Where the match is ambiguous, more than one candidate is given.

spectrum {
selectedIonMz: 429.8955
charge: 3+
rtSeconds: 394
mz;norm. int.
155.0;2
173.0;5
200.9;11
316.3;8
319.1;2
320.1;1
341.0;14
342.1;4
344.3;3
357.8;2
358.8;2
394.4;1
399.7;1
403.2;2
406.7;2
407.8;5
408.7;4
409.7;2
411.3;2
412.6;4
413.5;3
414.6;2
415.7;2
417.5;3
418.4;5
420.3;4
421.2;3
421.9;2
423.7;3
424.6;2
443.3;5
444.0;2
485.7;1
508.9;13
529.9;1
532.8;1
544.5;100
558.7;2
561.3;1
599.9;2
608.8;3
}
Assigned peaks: 544.5: y_11++, 508.9: y_10++, 200.9: b_2+, 173.0: a_2+, 407.8: y_8++, 443.3: y_9++, 608.8: y_12++
Call: AEAMAAQSGKPVK [strong]
Calculated monoisotopic mass: 1286.6653 Da
Mass error: -0.5 ppm
Explained intensity: 60%
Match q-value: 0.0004
Protein's organism: Eubacterium maltosivorans
Observed mass: 1286.665 Da
Order taken from the database: A6-K13

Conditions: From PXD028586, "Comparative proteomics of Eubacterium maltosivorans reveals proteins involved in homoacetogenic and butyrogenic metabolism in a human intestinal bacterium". The sample was prepared from Eubacterium maltosivorans. Cells harvested at late exponential phase; in-stage-tip preparation with DTT reduction, acrylamide alkylation, on-tip trypsin digestion on C18 membranes; nanoLC-MS/MS on an LTQ-Orbitrap XL. Experimental condition: material: cells; time: late exponential phase. Digest: trypsin. The fragments were produced by CID. Expect fragment mass errors of up to 0.5 m/z.